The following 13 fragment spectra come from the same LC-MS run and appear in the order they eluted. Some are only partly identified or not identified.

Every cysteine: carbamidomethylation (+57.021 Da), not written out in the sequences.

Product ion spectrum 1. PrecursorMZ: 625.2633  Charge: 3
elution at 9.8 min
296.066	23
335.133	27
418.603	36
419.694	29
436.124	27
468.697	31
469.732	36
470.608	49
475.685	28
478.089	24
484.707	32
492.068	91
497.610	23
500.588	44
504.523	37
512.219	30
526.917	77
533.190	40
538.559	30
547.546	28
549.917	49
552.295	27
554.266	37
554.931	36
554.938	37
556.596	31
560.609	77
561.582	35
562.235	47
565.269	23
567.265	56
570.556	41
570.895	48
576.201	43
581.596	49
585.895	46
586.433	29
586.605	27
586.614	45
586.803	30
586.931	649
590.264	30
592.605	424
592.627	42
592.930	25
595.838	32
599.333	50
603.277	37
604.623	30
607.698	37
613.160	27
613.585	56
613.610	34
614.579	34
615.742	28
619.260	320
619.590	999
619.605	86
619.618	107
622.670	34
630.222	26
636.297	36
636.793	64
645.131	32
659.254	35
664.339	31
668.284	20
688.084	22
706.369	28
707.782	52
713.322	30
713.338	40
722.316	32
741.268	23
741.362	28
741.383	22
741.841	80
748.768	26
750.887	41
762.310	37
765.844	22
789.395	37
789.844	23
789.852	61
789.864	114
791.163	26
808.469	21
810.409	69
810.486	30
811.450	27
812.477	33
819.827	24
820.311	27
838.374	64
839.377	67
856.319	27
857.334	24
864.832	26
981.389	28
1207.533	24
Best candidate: QS[Phospho]PGPGHRS[Phospho]PDSGHVAK
Chance of being right: 80%
Ion assignments: y8 at 810.409 | y10++ at 567.265 | y15++ at 789.864 | b2 at 296.066 | b7 at 741.268 | y11-H3PO4++ at 586.803 | y16-NH3++ at 864.832 | b11-NH3++ at 630.222 | b15-H2O++ at 819.827 | b15-NH3++ at 820.311 | parent-H3PO4+++ at 592.605 | parent-H2O+++ at 619.260 | parent-NH3+++ at 619.590

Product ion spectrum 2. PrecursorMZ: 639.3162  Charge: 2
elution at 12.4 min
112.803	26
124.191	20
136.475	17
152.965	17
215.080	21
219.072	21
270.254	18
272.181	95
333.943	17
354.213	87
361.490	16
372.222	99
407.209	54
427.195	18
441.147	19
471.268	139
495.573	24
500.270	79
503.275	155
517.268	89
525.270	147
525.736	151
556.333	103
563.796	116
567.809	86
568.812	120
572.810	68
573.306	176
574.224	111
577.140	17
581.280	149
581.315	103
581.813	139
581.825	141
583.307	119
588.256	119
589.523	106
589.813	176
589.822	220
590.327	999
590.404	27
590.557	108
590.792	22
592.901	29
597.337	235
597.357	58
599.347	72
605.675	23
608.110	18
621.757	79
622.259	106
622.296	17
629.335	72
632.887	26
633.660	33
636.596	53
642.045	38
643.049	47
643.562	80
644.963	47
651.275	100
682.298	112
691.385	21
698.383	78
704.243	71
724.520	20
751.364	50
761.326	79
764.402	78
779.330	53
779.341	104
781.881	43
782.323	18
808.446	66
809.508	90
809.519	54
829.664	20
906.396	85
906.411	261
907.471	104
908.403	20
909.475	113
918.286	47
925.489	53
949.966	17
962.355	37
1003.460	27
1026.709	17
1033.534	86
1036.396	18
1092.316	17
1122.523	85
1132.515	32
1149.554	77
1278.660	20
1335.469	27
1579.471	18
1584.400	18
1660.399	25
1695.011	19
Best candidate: KGSQLS[Phospho]PQPQK
Chance of being right: 70%
Other possibilities: KGS[Phospho]QLSPQPQK, 15%
Ion assignments (first sequence): y3 at 372.222 | y5 at 597.337 | b8 at 906.411 | b9 at 1003.460 | y3-H2O at 354.213 | y10-NH3 at 1132.515 | b7-NH3 at 761.326 | b8-H3PO4 at 808.446 | b10-H3PO4 at 1033.534 | b10-H3PO4++ at 517.268 | parent-H3PO4++ at 590.327

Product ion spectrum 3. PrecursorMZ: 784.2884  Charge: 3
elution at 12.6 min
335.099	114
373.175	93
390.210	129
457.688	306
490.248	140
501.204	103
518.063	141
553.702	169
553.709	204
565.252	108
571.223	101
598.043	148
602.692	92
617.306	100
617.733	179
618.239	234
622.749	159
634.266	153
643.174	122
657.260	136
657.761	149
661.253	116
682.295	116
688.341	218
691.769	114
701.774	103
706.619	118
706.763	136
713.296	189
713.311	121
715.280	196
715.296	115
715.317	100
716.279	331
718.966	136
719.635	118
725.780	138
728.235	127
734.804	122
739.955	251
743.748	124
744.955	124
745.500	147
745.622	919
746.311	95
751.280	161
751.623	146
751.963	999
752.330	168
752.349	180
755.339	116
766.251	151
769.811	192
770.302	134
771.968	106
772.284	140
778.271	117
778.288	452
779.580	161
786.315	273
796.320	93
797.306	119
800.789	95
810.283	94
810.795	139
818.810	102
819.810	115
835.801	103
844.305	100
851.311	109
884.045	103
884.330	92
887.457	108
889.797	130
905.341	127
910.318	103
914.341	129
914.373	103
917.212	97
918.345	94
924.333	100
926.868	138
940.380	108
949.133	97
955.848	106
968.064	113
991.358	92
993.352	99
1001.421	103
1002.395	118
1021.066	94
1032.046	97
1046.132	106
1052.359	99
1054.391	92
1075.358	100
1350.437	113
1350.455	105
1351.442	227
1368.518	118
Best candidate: HLDGEEDGSS[Phospho]DQSQASGT[Phospho]TGGR
Chance of being right: 55%
Other possibilities: HLDGEEDGSS[Phospho]DQSQAS[Phospho]GTTGGR, 15%; HLDGEEDGS[Phospho]SDQSQASGT[Phospho]TGGR, 10%; HLDGEEDGSSDQS[Phospho]QASGT[Phospho]TGGR, 5%
Ion assignments (first sequence): y4 at 390.210 | y5 at 571.223 | y7 at 715.280 | y8 at 786.315 | y9 at 914.373 | y9++ at 457.688 | y10 at 1001.421 | y10++ at 501.204 | y12++ at 622.749 | y15++ at 778.271 | y16++ at 835.801 | y19++ at 993.352 | b7 at 796.320 | b9 at 940.380 | b12 at 1350.455 | y7-H3PO4 at 617.306 | y8-H3PO4 at 688.341 | y13-H3PO4++ at 657.260 | y17-H3PO4++ at 851.311 | b11-H2O++ at 602.692 | b15-H3PO4++ at 769.811 | b15-NH3++ at 810.283 | parent-H3PO4+++ at 751.623 | parent-H2O+++ at 778.288 | y13-H3PO4++ 13C at 657.761

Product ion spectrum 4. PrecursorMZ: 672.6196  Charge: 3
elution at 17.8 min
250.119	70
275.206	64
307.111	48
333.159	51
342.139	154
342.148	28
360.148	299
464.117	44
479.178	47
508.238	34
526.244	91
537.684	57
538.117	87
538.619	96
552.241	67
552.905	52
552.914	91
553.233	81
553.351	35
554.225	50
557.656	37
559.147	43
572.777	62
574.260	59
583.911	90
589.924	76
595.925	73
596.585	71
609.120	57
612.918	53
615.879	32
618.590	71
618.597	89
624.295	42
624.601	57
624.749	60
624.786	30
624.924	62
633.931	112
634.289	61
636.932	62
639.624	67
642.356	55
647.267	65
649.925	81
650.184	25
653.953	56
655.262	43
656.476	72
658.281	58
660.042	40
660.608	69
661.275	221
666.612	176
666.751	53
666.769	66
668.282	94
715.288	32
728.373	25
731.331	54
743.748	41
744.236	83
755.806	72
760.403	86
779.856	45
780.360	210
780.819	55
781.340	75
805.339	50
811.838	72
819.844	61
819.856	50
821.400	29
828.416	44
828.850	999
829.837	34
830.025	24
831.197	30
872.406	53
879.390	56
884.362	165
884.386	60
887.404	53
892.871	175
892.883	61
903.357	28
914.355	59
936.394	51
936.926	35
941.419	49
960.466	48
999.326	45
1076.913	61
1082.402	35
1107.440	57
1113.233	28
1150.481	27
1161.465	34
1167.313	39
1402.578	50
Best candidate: GSSQPNLSTSHS[Phospho]EQEYGK
Chance of being right: 45%
Other possibilities: GSSQPNLSTS[Phospho]HSEQEYGK, 25%; GSSQPNLST[Phospho]SHSEQEYGK, 10%; GSSQPNLS[Phospho]TSHSEQEYGK, 5%
Ion assignments (first sequence): y5 at 624.295 | y11++ at 666.751 | y14++ at 828.850 | y15++ at 892.883 | y16++ at 936.394 | b4 at 360.148 | b9 at 872.406 | y10-H3PO4++ at 574.260 | y13-H3PO4++ at 731.331 | y14-H3PO4++ at 779.856 | y14-H2O++ at 819.844 | y15-NH3++ at 884.362 | y16-H3PO4++ at 887.404 | b4-H2O at 342.139 | b6-H2O at 553.233 | b6-NH3 at 554.225 | b10-H2O at 941.419 | parent-H2O+++ at 666.612

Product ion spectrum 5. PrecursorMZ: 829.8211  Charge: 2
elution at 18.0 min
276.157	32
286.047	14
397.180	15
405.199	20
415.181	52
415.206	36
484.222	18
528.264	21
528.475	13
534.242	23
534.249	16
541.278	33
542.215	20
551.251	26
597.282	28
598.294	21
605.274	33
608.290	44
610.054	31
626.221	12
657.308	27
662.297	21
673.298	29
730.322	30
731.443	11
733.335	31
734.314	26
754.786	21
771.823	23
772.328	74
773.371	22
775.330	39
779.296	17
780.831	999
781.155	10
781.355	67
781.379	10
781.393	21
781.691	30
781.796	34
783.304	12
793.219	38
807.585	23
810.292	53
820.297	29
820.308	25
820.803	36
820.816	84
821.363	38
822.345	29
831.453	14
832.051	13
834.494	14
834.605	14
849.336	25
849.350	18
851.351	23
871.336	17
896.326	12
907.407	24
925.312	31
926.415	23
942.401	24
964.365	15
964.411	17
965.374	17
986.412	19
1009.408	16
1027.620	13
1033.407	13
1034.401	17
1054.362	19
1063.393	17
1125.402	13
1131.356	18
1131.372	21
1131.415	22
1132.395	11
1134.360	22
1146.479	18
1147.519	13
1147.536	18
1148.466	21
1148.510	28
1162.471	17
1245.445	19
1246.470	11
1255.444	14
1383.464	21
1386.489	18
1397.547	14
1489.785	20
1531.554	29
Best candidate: HDGRESFES[Phospho]EEEK
Chance of being right: 60%
Other possibilities: HDGRES[Phospho]FESEEEK, 30%
Ion assignments (first sequence): y2 at 276.157 | y3 at 405.199 | y4 at 534.242 | b7++ at 415.181 | b9 at 1125.402 | parent-H3PO4++ at 780.831 | parent-H2O++ at 820.816

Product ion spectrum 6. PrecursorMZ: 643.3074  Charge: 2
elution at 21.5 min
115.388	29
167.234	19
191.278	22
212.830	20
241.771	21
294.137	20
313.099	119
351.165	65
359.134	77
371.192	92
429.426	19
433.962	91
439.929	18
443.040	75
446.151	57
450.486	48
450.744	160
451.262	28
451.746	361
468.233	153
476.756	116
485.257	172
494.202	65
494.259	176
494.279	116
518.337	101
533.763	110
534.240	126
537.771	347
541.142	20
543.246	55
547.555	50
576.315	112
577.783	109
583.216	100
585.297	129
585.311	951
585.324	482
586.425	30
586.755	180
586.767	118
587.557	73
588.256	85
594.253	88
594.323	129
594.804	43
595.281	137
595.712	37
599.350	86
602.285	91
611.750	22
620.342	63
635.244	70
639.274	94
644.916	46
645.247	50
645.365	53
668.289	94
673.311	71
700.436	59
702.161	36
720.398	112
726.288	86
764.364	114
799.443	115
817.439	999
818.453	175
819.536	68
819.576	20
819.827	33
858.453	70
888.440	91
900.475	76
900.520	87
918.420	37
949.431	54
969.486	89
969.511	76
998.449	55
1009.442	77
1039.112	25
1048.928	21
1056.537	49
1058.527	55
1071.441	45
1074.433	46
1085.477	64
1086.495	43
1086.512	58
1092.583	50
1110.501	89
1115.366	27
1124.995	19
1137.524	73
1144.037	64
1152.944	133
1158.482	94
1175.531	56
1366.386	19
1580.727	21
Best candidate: ISST[Phospho]PTTETIR
Chance of being right: 99%
Formula: C50H89N14O23P; Bonds covered: 5 of 10; Order not shown by the fragments: T6-R11
Ion assignments: y6 at 720.398 | y7 at 817.439 | y8 at 998.449 | y9 at 1085.477 | y9++ at 543.246 | y10++ at 586.767 | y7-H2O at 799.443 | y8-H3PO4 at 900.475 | y8-H3PO4++ at 450.744 | y9-H3PO4++ at 494.259 | y9-H2O++ at 534.240 | y10-H3PO4++ at 537.771 | b4-H3PO4 at 371.192 | parent-H3PO4++ at 594.323

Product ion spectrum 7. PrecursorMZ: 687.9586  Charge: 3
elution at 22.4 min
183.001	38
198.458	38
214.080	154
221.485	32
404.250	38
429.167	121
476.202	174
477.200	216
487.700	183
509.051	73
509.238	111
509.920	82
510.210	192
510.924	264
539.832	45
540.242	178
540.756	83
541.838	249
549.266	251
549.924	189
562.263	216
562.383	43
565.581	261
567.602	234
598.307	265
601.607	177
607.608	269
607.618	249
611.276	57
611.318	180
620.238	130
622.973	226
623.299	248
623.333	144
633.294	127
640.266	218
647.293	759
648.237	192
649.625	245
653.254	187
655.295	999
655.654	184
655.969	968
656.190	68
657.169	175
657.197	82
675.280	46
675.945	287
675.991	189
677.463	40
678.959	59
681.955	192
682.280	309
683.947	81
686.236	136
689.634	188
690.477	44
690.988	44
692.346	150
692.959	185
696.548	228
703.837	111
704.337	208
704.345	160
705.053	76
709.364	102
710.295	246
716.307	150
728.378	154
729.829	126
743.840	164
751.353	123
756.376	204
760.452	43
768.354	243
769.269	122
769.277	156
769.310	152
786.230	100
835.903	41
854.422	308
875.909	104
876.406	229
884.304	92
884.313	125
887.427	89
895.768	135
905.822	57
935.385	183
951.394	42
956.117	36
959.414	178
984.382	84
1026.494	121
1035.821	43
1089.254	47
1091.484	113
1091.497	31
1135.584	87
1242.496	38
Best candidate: S[Phospho]GSSQELDVKPSAS[Phospho]PQER
Chance of being right: 40%
Other possibilities: SGS[Phospho]SQELDVKPSAS[Phospho]PQER, 30%; S[Phospho]GSSQELDVKPS[Phospho]ASPQER, 10%; SGS[Phospho]SQELDVKPS[Phospho]ASPQER, 5%
Ion assignments (first sequence): y8 at 951.394 | y8++ at 476.202 | y9++ at 540.242 | y11++ at 647.293 | y12++ at 703.837 | y13++ at 768.354 | y15++ at 875.909 | b6 at 656.190 | b7 at 769.277 | b8 at 884.304 | y7-H3PO4 at 756.376 | y11-H3PO4++ at 598.307 | b3-H3PO4 at 214.080 | b5-H3PO4 at 429.167 | b13-NH3++ at 675.280 | b17-H2O++ at 935.385 | parent-H3PO4+++ at 655.295 | parent-H2O+++ at 681.955 | parent-NH3+++ at 682.280 | int(PSAS[Phospho]PQ) at 648.237 | y12++ 13C at 704.345

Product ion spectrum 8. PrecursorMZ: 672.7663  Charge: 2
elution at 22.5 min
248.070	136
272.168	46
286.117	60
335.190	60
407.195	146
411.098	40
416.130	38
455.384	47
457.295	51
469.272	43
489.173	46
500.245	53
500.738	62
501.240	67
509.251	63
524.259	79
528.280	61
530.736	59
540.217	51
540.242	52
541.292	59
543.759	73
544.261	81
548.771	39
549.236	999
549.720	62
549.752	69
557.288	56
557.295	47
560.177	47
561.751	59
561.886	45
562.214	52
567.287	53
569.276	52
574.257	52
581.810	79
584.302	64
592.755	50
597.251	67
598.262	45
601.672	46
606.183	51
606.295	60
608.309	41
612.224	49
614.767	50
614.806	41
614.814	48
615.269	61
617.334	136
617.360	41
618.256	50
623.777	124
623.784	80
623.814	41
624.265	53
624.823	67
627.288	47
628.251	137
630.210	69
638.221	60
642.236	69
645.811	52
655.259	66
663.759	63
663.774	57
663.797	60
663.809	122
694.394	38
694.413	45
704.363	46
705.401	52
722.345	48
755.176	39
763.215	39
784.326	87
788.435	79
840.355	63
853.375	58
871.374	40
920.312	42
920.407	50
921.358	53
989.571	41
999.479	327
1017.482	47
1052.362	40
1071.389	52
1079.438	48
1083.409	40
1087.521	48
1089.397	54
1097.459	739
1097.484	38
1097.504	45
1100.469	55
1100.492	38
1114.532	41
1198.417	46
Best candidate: CSPSES[Phospho]PLMEK
Chance of being right: 70%
Other possibilities: CSPS[Phospho]ESPLMEK, 30%
Ion assignments (first sequence): y3 at 407.195 | y5 at 617.334 | y6 at 784.326 | y9 at 1097.459 | y9++ at 549.236 | y10++ at 592.755 | b2 at 248.070 | b10 at 1198.417 | y9-H3PO4 at 999.479 | y9-H2O at 1079.438 | y9-H3PO4++ at 500.245 | y10-H3PO4++ at 543.759 | b6-H3PO4 at 630.210 | b8-H3PO4 at 840.355 | b8-H2O at 920.312 | parent-H3PO4++ at 623.777 | parent-H2O++ at 663.759 | y10-H3PO4++ 13C at 544.261

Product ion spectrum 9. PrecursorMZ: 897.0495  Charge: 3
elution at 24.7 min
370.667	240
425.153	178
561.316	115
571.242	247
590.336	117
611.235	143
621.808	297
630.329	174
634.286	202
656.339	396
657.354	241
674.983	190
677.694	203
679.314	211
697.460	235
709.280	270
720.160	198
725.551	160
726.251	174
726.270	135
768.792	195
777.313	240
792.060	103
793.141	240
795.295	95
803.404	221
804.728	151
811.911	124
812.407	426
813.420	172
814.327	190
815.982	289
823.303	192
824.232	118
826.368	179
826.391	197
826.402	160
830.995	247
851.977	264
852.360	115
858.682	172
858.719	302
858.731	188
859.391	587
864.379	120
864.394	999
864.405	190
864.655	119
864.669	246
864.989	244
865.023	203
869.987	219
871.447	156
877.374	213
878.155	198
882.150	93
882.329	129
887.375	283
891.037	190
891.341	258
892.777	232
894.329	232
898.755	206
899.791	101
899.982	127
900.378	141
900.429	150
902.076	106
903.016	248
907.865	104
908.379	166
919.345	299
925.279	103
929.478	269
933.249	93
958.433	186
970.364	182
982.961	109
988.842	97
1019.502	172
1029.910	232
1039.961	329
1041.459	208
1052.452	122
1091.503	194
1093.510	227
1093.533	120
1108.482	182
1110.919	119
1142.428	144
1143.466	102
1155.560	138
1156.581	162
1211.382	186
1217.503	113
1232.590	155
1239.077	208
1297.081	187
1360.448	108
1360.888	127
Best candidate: TRS[Phospho]WDSSS[Phospho]PVDRPEPEAASPTTR
Chance of being right: 35%
Other possibilities: T[Phospho]RSWDSSS[Phospho]PVDRPEPEAASPTTR, 20%; TRS[Phospho]WDS[Phospho]SSPVDRPEPEAASPTTR, 15%; TRS[Phospho]WDSS[Phospho]SPVDRPEPEAASPTTR, 10%
Ion assignments (first sequence): y9 at 929.478 | y11 at 1155.560 | y12++ at 656.339 | y15++ at 811.911 | y19++ at 1039.961 | b3 at 425.153 | b4 at 611.235 | b5 at 726.270 | y15-NH3++ at 803.404 | b6-H2O at 795.295 | b7-H2O at 882.329 | b11-H2O at 1360.448 | parent-H3PO4+++ at 864.394 | parent-H2O+++ at 891.037

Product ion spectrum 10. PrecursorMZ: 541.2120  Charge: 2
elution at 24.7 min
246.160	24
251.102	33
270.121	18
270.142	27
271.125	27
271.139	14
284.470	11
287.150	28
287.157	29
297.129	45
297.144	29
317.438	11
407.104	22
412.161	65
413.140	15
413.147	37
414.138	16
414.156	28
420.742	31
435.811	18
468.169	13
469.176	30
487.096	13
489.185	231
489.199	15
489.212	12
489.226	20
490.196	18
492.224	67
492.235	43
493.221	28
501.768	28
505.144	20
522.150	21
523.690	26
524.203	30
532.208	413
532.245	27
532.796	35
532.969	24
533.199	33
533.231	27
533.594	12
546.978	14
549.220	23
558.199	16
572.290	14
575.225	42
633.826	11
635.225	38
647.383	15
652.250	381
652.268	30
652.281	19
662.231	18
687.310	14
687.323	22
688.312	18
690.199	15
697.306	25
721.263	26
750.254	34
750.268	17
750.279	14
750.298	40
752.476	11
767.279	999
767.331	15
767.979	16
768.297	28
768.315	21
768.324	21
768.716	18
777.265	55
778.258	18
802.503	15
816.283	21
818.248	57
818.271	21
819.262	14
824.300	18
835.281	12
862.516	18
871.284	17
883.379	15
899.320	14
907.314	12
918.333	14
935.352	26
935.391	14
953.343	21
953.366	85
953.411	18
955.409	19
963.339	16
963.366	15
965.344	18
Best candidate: QWDYY[Phospho]AR
Chance of being right: 99%
Formula: C47H61N12O16P; Bonds covered: 6 of 6; Order not shown by the fragments: none
Ion assignments: y2 at 246.160 | y3 at 489.185 | y4 at 652.250 | y5 at 767.279 | y6 at 953.366 | b6 at 907.314 | y4-NH3 at 635.225 | y5-NH3 at 750.254 | y6-H2O at 935.352 | y6-H2O++ at 468.169 | b2-H2O at 297.129 | b3-H2O at 412.161 | b3-NH3 at 413.147 | b4-H2O at 575.225 | b5-H2O at 818.248 | a2 at 287.150 | parent-H3PO4++ at 492.224 | parent-H2O++ at 532.208 | int(YY[Phospho]) at 407.104

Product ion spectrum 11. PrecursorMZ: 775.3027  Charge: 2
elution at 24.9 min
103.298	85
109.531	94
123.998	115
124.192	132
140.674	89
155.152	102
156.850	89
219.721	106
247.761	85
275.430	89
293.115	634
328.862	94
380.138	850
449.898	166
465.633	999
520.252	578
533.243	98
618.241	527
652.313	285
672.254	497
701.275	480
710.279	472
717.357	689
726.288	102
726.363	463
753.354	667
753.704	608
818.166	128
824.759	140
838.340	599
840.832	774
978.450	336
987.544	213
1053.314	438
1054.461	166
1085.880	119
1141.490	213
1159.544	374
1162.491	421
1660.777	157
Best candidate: YESS[Phospho]SYTDQFSR
Chance of being right: 30%
Other possibilities: YESSS[Phospho]YTDQFSR, 25%; YESSSY[Phospho]TDQFSR, 20%; YES[Phospho]SSYTDQFSR, 10%
Ion assignments (first sequence): y5 at 652.313 | y6 at 753.354 | b2 at 293.115 | b3 at 380.138 | y4-NH3 at 520.252

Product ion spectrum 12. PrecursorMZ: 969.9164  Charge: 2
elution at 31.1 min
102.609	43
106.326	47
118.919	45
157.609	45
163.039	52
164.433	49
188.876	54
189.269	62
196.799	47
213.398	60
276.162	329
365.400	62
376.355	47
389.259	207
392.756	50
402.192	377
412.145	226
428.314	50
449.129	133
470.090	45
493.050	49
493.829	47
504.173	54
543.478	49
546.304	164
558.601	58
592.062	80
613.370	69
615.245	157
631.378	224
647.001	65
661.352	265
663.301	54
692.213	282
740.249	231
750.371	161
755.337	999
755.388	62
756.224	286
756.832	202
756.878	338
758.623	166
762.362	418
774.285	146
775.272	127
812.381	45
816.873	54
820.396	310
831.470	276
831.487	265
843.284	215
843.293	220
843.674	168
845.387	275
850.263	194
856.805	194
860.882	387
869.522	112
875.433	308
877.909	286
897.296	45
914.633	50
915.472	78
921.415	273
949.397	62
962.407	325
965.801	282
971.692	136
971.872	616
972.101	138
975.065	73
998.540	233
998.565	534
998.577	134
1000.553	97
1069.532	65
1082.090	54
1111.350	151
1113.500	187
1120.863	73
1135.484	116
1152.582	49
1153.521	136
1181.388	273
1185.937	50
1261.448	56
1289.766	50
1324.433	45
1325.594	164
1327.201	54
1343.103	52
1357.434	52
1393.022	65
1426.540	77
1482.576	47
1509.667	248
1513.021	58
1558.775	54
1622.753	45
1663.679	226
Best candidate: ADNEPSCS[Phospho]PAAQELLTR
Chance of being right: 90%
Formula: C75H124N23O33PS; Bonds covered: 6 of 16; Order not shown by the fragments: A1-E4, P5-S6, P9-Q12, E13-L15, T16-R17
Ion assignments: y2 at 276.162 | y5 at 631.378 | y9 at 998.565 | y11 at 1325.594 | y11++ at 663.301 | y13 at 1509.667 | y13++ at 755.337 | b7 at 774.285 | b15 at 1663.679 | y5-H2O at 613.370 | b4-H2O at 412.145 | b8-H3PO4 at 843.293

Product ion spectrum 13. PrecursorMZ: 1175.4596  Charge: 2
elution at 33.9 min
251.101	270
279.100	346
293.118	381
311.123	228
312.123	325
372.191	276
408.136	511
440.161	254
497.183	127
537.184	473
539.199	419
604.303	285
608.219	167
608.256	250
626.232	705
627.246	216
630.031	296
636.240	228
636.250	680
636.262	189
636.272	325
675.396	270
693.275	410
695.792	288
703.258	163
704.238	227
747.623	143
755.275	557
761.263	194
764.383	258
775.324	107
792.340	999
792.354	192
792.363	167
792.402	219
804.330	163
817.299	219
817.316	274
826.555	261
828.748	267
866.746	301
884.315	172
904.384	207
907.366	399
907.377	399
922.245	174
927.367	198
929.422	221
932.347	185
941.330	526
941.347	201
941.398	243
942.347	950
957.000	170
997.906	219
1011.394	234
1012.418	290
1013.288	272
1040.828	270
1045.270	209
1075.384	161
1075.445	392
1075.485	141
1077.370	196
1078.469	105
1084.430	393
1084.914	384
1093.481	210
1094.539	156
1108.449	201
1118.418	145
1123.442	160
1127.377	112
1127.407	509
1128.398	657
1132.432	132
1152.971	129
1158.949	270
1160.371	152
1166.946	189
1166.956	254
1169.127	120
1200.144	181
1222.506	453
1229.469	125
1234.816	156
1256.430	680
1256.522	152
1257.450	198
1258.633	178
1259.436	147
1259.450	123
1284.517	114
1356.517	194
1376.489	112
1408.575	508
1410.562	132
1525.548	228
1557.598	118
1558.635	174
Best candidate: DYEEVGVDSVEGEGEEEGEEY isolated at M+1
Chance of being right: 90%
Formula: C97H137N21O47; Bonds covered: 16 of 20; Order not shown by the fragments: D1-Y2, S9-V10, G12-E13, E20-Y21
Ion assignments: y2 at 311.123 | y3 at 440.161 | y4 at 497.183 | y5 at 626.232 | y6 at 755.275 | y7 at 884.315 | y8 at 941.330 | y10 at 1127.407 | y11 at 1256.430 | y14 at 1557.598 | b2 at 279.100 | b3 at 408.136 | b4 at 537.184 | b5 at 636.250 | b6 at 693.275 | b7 at 792.340 | b8 at 907.366 | b10 at 1093.481 | b11 at 1222.506 | b13 at 1408.575 | y2-H2O at 293.118 | y5-H2O at 608.219 | b10-H2O at 1075.445 | a2 at 251.101 | a5 at 608.256

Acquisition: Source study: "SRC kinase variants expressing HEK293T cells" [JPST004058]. Organism: Homo sapiens. Proteins were cut into peptides with trypsin.